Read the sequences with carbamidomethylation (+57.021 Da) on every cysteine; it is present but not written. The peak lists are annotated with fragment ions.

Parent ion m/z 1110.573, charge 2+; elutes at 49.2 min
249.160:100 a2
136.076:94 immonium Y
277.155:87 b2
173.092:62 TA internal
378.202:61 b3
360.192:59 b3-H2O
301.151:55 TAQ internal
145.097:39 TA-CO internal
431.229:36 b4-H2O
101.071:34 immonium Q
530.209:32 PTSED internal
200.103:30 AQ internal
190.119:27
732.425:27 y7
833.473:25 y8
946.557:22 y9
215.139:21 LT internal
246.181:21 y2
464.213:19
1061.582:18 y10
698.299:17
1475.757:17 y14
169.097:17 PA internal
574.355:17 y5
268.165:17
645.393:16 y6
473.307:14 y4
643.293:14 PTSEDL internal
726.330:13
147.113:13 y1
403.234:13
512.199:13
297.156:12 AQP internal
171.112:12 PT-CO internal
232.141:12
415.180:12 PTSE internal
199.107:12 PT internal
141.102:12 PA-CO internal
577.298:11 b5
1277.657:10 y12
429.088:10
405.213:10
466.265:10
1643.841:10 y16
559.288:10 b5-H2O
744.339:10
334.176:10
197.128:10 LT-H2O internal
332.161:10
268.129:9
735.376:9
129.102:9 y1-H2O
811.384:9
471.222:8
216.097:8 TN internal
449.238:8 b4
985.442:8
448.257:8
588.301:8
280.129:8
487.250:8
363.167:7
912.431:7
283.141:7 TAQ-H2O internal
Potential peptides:
#1 YLTAQPAPTSEDLTSATNIVK (99%)
Mods: none | Measured neutral mass: 2219.131 Da | Order not shown by the fragments: Y1-L2, P6-A7, P8-T9, S10-E11, N18-I19

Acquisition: Source species: Homo sapiens. The sample: clinical group: histologically normal; time: adult; material: monocytes; extract: SDS-PAGE gel protein fractionation; method: gel fractionation, LTQ Orbitrap Velos; fraction: 16. Spectra were acquired by HCD fragmentation.